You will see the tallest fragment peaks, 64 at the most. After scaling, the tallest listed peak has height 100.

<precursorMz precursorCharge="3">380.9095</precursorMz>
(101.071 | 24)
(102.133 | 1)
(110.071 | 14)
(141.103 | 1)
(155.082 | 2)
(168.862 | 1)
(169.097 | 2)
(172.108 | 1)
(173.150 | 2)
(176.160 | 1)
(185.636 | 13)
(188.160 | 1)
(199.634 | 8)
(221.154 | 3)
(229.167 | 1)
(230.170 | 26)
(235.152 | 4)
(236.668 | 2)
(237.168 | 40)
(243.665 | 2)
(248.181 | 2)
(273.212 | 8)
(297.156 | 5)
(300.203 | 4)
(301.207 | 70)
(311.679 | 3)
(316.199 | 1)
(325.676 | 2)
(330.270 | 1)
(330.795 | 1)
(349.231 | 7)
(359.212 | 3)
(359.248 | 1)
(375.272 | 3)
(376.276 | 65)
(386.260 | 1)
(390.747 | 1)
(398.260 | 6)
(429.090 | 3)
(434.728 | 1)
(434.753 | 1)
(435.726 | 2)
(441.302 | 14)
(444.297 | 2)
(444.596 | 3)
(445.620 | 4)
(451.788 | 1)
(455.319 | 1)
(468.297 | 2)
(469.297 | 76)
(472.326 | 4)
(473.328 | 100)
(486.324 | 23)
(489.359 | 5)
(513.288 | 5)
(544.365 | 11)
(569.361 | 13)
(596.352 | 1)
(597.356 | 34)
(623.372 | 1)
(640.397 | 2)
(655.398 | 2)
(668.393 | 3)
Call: [+229.1629]-APAQAPK[+229.1629] - 99%
Modifications: a TMT 6/10/11-plex tag on the N-terminus and a TMT 6/10/11-plex tag on K7; Calculated monoisotopic mass: 1139.7068 Da; Precursor error: -0.1 ppm; Share of listed intensity explained: 78%; Backbone bonds with an ion: 6 of 6; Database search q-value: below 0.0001; Order not shown by the fragments: none
Ion assignments:
101.07: imm(Q)
141.10: int. PA-CO
169.10: int. PA
230.17: cleaved tag
237.17: y2^2
273.21: a1
297.16: int. PAQ
301.21: b1
359.25: y1-NH3
376.28: y1
398.26: b2
441.30: a3
455.32: y2-H2O
469.30: b3
473.33: y2
544.37: y3
569.36: a4
597.36: b4
640.40: a5
655.40: y4-NH3
668.39: b5

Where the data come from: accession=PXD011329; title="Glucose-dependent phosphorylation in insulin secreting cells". In terms of species, the sample is from Rattus norvegicus. Recorded for this sample: strain: INS-1E; material: cell lysate; medium: Krebs-Ringer bicarbonate HEPES buffer; multiplexed conditions: high glucose 16.7 mM and low glucose 2.5 mM at 5, 30 and 60 min. Proteolytic enzyme: trypsin. The instrument was LTQ Orbitrap Elite.